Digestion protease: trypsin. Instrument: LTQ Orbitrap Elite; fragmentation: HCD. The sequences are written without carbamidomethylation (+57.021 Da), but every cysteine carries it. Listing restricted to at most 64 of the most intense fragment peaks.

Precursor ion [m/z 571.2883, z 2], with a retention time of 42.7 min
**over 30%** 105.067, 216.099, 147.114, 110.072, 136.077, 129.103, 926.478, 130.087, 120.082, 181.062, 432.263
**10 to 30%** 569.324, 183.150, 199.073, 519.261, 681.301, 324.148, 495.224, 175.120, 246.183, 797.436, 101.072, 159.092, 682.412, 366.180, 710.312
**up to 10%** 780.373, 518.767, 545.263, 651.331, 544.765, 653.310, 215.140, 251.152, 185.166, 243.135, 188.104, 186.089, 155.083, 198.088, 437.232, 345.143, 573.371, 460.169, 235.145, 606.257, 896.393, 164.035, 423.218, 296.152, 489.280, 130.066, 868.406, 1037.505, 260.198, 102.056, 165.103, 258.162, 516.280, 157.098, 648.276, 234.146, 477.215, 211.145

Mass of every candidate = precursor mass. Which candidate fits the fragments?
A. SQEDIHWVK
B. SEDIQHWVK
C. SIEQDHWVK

Candidate A: SQEDIHWVK.

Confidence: secure
Peaks accounted for:
m/z 101.072: imm(Q)
m/z 102.056: imm(E)
m/z 110.072: imm(H)
m/z 129.103: y1-18
m/z 130.087: y1-17
m/z 147.114: y1
m/z 159.092: imm(W)
m/z 188.104: a2
m/z 198.088: b2-18
m/z 199.073: b2-17
m/z 216.099: b2
m/z 246.183: y2
m/z 251.152: IH internal
m/z 296.152: HW-28 internal
m/z 324.148: HW internal
m/z 345.143: b3
m/z 366.180: DIH internal
m/z 423.218: HWV internal
m/z 432.263: y3
m/z 437.232: IHW internal
m/z 460.169: b4
m/z 495.224: EDIH internal
m/z 518.767: y8-18^2+
m/z 519.261: y8-17^2+
m/z 569.324: y4
m/z 682.412: y5
m/z 710.312: b6
m/z 797.436: y6
m/z 868.406: a7
m/z 896.393: b7
m/z 926.478: y7
m/z 1037.505: y8-17